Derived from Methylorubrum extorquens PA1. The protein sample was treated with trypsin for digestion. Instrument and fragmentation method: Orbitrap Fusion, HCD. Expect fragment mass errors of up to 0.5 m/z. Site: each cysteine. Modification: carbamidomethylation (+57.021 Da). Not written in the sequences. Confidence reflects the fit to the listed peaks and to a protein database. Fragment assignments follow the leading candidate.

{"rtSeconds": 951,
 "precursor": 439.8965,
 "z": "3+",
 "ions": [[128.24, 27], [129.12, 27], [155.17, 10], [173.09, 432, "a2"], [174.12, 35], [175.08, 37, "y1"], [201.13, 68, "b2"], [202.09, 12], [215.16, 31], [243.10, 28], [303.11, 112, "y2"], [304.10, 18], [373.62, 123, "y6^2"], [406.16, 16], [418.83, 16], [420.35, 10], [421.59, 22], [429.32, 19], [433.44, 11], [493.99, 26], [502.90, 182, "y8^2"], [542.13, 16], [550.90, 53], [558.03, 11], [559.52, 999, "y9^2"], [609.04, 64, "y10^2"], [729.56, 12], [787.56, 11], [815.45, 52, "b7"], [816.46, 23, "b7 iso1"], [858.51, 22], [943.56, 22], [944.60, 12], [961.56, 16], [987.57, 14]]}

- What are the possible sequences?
  - TVLEESRAEQR 99%

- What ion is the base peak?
  The identity of the m/z 559.52 peak is y9^2: the last 9 residues (LEESRAEQR), charge 2+.

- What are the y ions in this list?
  y1, y2, y6, y8, y9 and y10.

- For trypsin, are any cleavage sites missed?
  No cut occurred after R7, so the count is 1.